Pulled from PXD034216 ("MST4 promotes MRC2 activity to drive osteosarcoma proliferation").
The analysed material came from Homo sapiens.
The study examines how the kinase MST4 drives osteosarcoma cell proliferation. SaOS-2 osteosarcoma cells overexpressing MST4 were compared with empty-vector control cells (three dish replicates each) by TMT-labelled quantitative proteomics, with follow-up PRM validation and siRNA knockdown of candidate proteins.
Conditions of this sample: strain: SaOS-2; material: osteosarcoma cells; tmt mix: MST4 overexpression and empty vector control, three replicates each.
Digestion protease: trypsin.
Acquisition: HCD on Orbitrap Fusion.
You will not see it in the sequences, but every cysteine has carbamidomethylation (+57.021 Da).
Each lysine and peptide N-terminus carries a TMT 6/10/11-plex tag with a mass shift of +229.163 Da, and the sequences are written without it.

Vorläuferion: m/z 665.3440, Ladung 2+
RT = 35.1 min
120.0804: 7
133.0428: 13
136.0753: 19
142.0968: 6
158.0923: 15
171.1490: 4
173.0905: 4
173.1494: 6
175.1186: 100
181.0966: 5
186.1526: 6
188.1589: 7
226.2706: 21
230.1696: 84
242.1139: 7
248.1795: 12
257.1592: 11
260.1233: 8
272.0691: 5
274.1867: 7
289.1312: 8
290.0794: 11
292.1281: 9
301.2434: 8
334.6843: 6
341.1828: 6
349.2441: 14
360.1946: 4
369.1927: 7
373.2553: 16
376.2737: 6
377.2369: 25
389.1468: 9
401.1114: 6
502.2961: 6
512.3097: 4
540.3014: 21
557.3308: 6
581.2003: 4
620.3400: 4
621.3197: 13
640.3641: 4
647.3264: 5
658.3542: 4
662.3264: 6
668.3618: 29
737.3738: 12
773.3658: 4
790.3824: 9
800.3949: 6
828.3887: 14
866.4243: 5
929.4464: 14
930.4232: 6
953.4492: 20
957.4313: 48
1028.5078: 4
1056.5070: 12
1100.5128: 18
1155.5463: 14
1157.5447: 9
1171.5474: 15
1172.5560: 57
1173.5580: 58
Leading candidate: FYQCEVVR
Confidence: confident, 99%
Molecular formula: C57[13C]4H93N14[15N]O16S
Calculated mass: 1328.6750 Da
Precursor mass error: -1.2 ppm
Intensity explained: 59%
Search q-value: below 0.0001
Protein: Lysine-specific demethylase 4A (KDM4A, O75164)
Residues: 914-921
Species: Homo sapiens
Fragment ions: 175.1186 = y1; 230.1696 = whole tag; 957.4313 = b5; 668.3618 = b3; 377.2369 = b1; 540.3014 = b2; 953.4492 = y7; 136.0753 = Imm-Y; 373.2553 = y3; 158.0923 = y1-17; 349.2441 = a1; 828.3887 = b4; 133.0428 = Imm-C(cam); 1056.5070 = b6; 257.1592 = y2-17; 290.0794 = internal-CE; 790.3824 = y6; 389.1468 = internal-CEV; 292.1281 = internal-YQ; 120.0804 = Imm-F; 274.1867 = y2; 800.3949 = a4; 662.3264 = y5; 502.2961 = y4; 272.0691 = internal-CE-18; 581.2003 = internal-YQCE; 773.3658 = y6-17; 1028.5078 = a6; 512.3097 = a2; 640.3641 = a3